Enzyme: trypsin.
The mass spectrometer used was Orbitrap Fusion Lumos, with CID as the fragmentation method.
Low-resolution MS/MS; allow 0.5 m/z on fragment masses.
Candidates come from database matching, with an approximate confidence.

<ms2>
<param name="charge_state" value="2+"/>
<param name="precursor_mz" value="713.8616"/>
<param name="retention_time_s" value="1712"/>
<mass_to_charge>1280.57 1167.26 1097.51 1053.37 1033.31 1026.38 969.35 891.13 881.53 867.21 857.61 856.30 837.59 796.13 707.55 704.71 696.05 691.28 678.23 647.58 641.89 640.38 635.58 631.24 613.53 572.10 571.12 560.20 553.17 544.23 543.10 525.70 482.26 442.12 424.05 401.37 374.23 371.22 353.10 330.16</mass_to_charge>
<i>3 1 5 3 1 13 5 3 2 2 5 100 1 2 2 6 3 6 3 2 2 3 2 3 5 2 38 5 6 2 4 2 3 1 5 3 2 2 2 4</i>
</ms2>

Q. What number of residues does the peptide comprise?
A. The peptide is 14 residues long.

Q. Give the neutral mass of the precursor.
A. 1425.709 Da, i.e. (m/z − 1.00728) × 2.

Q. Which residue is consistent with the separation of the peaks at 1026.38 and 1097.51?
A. Peak-to-peak difference 71.13; matches alanine (A), residue mass 71.04.

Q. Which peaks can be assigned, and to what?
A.
374.23  y3
560.20  y5
631.24  y6
856.30  y8
969.35  y9
1026.38  y10
1097.51  y11
678.23  y13^2
330.16  b3
571.12  b6
1053.37  b11
1280.57  b13
553.17  b6-H2O
704.71  precursor-H2O^2
572.10  b6+i

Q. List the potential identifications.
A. AEEAGLPQAGENLK
Est. probability: 99%

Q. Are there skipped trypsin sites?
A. No, none.